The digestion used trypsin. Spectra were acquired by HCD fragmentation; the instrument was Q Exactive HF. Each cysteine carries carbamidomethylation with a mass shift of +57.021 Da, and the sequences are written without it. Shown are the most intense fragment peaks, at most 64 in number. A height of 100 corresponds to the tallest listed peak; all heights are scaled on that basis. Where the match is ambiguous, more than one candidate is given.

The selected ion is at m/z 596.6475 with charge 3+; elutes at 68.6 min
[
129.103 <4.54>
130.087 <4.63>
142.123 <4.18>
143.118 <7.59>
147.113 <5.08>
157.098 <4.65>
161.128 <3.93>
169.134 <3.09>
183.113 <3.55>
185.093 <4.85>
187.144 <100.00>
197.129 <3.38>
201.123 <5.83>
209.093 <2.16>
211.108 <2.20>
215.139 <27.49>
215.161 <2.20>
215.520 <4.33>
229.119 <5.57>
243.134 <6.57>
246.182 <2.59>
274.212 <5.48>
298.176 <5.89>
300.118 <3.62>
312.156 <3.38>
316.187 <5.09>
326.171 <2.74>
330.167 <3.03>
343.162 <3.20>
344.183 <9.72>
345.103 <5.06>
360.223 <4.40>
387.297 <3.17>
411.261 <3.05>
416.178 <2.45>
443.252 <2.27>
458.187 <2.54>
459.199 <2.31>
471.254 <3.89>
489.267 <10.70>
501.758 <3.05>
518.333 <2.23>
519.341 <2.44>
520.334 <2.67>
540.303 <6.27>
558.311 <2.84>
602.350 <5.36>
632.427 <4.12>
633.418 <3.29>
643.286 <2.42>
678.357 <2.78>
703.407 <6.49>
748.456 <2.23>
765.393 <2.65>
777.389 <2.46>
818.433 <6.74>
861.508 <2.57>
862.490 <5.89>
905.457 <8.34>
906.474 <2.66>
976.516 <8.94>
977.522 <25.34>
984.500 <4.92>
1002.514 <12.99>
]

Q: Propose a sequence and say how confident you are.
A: TITLEVEPSDTIENVK
Reliability: confident
Runners-up: -

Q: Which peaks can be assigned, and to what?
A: 187.144: a2, 215.139: b2, 1002.514: y9, 489.267: y4, 344.183: int. TLE, 905.457: y8, 818.433: y7, 243.134: int. LE, 703.407: y6, 540.303: b5-18, 298.176: b3-18, 201.123: int. EV-28, 229.119: int. EV, 602.350: y5, 316.187: b3, 147.113: y1, 984.500: y9-18, 185.093: int. PS, 157.098: int. PS-28, 130.087: y1-17, 129.103: y1-18, 360.223: y3, 471.254: y4-18, 300.118: int. PSD, 197.129: b2-18, 312.156: int. DTI-18, 343.162: int. ENV, 501.758: y9^2+, 411.261: b4-18, 330.167: int. DTI, 558.311: b5, 326.171: int. VEP, 246.182: y2, 443.252: int. TLEV, 211.108: int. EV-18

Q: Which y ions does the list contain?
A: y1, y2, y3, y4, y5, y6, y7, y8 and y9.

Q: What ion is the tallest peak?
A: For m/z 187.144, the assignment is a2: the first 2 residues (TI), charge 1+, minus CO.